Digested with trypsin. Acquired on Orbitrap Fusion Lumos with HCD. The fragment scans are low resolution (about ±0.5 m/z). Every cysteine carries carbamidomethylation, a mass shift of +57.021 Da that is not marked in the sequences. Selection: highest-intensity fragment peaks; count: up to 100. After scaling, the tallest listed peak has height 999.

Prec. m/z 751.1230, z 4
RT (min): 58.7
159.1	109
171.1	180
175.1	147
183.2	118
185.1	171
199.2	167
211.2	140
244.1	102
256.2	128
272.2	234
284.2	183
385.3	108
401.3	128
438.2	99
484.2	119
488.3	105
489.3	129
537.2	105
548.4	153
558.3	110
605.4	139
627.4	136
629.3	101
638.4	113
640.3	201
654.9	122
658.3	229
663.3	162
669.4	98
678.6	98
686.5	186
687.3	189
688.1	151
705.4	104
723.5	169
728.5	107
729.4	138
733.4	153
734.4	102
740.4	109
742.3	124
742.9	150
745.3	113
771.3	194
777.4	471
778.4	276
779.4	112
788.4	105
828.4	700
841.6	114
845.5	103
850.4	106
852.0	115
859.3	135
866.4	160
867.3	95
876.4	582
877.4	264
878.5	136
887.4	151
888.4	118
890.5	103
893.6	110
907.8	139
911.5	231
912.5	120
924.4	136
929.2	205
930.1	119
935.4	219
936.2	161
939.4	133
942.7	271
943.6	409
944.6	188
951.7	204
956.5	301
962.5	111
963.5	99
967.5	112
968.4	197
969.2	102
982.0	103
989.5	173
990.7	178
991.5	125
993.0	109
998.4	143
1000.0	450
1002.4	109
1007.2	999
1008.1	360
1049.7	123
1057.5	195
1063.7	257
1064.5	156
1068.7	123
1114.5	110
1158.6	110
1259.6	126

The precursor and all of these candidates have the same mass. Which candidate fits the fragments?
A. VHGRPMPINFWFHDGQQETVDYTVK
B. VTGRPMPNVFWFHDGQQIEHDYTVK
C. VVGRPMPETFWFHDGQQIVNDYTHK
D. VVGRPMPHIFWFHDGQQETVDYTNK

C: VVGRPMPETFWFHDGQQIVNDYTHK.

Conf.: 90%
Interpreted peaks:
1007.2 b17^2
876.4 y7
777.4 y6
778.4 y6 13C
877.4 y7 13C
1063.7 b18^2
640.3 b6
284.2 y2
171.1 a2
989.5 y8
199.2 b2
663.3 y5
866.4 b8
548.4 y4
256.2 b3
1068.7 y17^2
967.5 b9
1114.5 b10
159.1 imm. W
385.3 y3
850.4 b14^2
867.3 b8 13C